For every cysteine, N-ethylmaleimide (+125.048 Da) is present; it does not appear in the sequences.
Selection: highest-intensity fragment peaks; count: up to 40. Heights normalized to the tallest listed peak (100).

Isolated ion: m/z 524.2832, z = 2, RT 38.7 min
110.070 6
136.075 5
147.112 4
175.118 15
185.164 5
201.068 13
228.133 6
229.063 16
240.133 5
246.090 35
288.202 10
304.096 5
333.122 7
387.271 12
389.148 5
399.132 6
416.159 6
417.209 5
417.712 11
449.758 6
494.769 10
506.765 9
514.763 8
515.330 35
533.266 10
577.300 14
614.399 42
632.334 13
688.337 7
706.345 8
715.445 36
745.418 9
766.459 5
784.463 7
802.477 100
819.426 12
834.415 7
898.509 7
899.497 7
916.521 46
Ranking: {"MNSTVQVLR": "99%"}
Modified residues: none
Molecular formula: C43H78N14O14S
Cleavages seen: 8 of 8
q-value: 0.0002
Measured neutral mass: 1046.552 Da
Annotation: [(175.118, "y1"), (228.133, "internal-VQ"), (229.063, "b2-NH3"), (246.090, "b2"), (288.202, "y2"), (333.122, "b3"), (387.271, "y3"), (416.159, "b4-H2O"), (449.758, "y8-H2O++"), (515.330, "y4"), (614.399, "y5"), (715.445, "y6"), (784.463, "y7-H2O"), (802.477, "y7"), (898.509, "y8-H2O"), (899.497, "y8-NH3"), (916.521, "y8")]

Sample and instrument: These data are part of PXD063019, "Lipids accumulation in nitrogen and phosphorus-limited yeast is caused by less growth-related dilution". Species in the dataset: Yarrowia lipolytica and Rhodotorula toruloides. Sample conditions: strain: IFO0880; material: cells; method: label-free data-dependent acquisition, Orbitrap Fusion Lumos. Digestion protease: trypsin. Ions fragmented via HCD.